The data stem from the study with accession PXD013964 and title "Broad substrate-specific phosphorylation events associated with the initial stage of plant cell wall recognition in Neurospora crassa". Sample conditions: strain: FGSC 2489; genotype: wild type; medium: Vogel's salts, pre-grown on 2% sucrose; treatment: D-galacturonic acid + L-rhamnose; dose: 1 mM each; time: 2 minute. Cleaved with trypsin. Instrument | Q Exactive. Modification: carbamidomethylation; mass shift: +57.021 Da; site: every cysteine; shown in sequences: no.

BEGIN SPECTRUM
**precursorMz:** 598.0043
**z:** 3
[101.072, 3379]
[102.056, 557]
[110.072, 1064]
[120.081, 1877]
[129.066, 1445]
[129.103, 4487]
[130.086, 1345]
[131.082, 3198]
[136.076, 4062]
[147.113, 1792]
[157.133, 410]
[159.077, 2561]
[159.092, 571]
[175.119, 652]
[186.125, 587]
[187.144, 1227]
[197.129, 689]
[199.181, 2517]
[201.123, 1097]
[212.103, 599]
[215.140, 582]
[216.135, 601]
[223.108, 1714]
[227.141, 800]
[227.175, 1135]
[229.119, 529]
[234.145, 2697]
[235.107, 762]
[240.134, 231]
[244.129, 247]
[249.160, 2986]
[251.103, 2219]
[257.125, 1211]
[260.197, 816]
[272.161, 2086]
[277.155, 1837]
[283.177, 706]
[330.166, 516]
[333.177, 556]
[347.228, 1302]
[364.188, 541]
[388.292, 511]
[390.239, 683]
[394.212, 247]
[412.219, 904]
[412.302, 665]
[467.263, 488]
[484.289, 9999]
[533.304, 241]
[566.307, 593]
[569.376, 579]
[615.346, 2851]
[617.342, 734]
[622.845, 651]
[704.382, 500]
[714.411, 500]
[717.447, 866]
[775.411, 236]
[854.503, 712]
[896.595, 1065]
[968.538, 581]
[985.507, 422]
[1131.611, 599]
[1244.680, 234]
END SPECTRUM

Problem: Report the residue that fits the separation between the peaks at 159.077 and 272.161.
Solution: With a residue mass of 113.084, leucine or isoleucine (L/I) matches the gap of 113.084.

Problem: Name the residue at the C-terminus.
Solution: Lysine (K)

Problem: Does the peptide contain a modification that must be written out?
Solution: No, nothing to report.

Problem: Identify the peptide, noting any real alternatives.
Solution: SALLYLYNHTLDKLK [firm]

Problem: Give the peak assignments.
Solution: 147.113 is y1; 260.197 is y2; 388.292 is y3; 717.447 is y6; 854.503 is y7; 968.538 is y8; 1131.611 is y9; 566.307 is y9++; 1244.680 is y10; 622.845 is y10++; 704.382 is y11++; 159.077 is b2; 272.161 is b3; 129.103 is y1-H2O; 130.086 is y1-NH3; 131.082 is a2; 330.166 is internal TLD; 390.239 is internal LLY; 110.072 is H immonium; 136.076 is Y immonium

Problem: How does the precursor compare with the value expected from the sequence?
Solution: Referenced to the computed m/z of 598.0050, the error is -1.1 ppm.

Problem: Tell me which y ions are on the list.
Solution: y1, y2, y3, y6, y7, y8, y9, y10 and y11.

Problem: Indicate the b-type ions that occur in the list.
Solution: b2 and b3.